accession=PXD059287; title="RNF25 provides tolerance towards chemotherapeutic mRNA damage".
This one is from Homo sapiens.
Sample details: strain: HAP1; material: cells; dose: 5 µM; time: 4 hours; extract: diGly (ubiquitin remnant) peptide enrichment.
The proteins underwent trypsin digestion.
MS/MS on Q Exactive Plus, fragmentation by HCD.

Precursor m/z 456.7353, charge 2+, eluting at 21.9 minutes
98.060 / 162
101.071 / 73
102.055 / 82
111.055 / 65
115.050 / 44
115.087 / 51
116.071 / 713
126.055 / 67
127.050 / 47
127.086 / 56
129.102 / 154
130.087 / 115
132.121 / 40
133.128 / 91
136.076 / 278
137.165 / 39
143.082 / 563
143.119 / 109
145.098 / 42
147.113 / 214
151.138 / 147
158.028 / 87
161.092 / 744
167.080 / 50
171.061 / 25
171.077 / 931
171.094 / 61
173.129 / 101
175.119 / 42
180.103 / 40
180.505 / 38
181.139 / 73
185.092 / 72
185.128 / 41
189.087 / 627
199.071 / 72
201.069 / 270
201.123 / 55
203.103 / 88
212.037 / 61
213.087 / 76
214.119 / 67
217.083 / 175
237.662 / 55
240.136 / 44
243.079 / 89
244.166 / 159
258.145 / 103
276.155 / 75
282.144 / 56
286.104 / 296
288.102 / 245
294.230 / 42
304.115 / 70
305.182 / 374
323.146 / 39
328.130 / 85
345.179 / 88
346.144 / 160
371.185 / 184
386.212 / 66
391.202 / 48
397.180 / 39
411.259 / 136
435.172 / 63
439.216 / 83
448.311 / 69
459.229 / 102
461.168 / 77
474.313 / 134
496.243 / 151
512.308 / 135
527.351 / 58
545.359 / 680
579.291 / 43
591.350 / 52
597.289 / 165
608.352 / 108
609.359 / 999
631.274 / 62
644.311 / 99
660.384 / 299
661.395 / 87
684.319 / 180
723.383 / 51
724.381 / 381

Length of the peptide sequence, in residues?
The peptide is 8 residues long.

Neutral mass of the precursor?
911.456 Da. Working: subtract the proton mass 1.00728 from the m/z, then multiply by 2.

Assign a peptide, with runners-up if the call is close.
{"STDPTM[Oxidation]IK[Label:2H(4)]": "98%"}

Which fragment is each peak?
[(133.128, "y1-H2O+"), (151.138, "y1+"), (161.092, "a2+"), (171.077, "b2-H2O+"), (189.087, "b2+"), (286.104, "b3-H2O+"), (304.115, "b3+"), (305.182, "y5++"), (346.144, "int. PTM[Oxidation]"), (411.259, "y3+"), (448.311, "y4-CH4SO+"), (459.229, "int. PTM[Oxidation]I"), (461.168, "int. DPTM[Oxidation]"), (512.308, "y4+"), (545.359, "y5-CH4SO+"), (591.350, "y5-H2O+"), (609.359, "y5+"), (660.384, "y6-CH4SO+"), (724.381, "y6+")]

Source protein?
AP-3 complex subunit beta-1 (AP3B1, O00203), residues 379 to 386.